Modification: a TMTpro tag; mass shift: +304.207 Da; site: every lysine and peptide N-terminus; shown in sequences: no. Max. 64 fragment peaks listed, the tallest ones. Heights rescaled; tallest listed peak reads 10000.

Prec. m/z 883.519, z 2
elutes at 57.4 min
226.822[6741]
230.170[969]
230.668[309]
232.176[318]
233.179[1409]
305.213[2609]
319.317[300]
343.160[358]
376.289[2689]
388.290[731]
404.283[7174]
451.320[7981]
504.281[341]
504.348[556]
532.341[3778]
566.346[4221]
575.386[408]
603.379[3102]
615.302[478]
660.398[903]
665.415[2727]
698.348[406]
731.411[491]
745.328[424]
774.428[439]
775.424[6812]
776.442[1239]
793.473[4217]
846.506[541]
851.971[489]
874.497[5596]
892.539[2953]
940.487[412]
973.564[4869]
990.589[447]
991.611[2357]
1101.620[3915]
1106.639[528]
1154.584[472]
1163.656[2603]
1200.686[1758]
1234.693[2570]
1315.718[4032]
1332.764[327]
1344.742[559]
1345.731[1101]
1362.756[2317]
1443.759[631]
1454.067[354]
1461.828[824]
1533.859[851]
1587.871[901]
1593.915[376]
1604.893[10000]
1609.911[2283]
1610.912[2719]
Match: VQAGDVVQVDK
Certainty: 99%
Molecular formula: C65[13C]14H134N16[15N]4O24 | Monoisotopic mass: 1765.0231 Da | Explained intensity: 71% | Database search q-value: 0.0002 | Neutral mass: 1765.023 Da | Order not shown by the fragments: none
Peak assignments:
226.822[6741] n/a
230.170[969] n/a
230.668[309] n/a
232.176[318] n/a
233.179[1409] n/a
305.213[2609] tag ion
319.317[300] n/a
343.160[358] QVD internal
376.289[2689] a1
388.290[731] n/a
404.283[7174] b1
451.320[7981] y1
504.281[341] n/a
504.348[556] a2
532.341[3778] b2
566.346[4221] y2
575.386[408] a3
603.379[3102] b3
615.302[478] n/a
660.398[903] b4
665.415[2727] y3
698.348[406] n/a
731.411[491] n/a
745.328[424] n/a
774.428[439] n/a
775.424[6812] b5
776.442[1239] y4-NH3
793.473[4217] y4
846.506[541] n/a
851.971[489] n/a
874.497[5596] b6
892.539[2953] y5
940.487[412] n/a
973.564[4869] b7
990.589[447] n/a
991.611[2357] y6
1101.620[3915] b8
1106.639[528] y7
1154.584[472] n/a
1163.656[2603] y8
1200.686[1758] b9
1234.693[2570] y9
1315.718[4032] b10
1332.764[327] n/a
1344.742[559] y10-H2O
1345.731[1101] y10-NH3
1362.756[2317] y10
1443.759[631] n/a
1454.067[354] n/a
1461.828[824] n/a
1533.859[851] n/a
1587.871[901] n/a
1593.915[376] n/a
1604.893[10000] n/a
1609.911[2283] n/a
1610.912[2719] n/a

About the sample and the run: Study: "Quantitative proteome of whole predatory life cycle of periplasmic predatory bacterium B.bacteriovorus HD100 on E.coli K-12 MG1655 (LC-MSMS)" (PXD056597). Sample species: Bdellovibrio bacteriovorus HD100. Enzyme used for proteolysis: trypsin. Instrument used: Orbitrap Fusion Lumos.